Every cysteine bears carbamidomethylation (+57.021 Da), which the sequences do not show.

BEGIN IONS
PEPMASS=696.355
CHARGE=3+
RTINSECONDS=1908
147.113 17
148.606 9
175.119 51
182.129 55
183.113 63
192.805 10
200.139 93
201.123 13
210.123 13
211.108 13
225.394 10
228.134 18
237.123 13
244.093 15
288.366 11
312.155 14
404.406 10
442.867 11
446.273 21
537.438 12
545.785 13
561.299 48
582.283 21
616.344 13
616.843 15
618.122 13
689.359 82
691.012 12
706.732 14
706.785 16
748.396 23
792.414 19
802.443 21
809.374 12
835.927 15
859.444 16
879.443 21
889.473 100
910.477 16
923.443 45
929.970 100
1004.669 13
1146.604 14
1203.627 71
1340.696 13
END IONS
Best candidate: QVTSSGVSHGGTVSLQDAVTR with an M+1 precursor - fairly confident
Monoisotopic mass: 2085.0451 Da; Explained intensity: 67%; Bond coverage: 13 of 20; Residues the ladder does not order: Q1-V2, G6-S8, G11-V13, A18-T20
Marked peaks:
175.119 y1
183.113 int. VT-H2O
200.139 a2
201.123 int. VT
210.123 b2-H2O
211.108 b2-NH3
228.134 b2
244.093 int. QD
312.155 b3-NH3
446.273 y4
561.299 y5
689.359 y6
792.414 y16++
802.443 y7
835.927 y17++
879.443 y18++
889.473 y8
929.970 y19++
1146.604 y11
1203.627 y12
1340.696 y13

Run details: Sample origin: Homo sapiens. For digestion, trypsin was used. Fragmentation | HCD.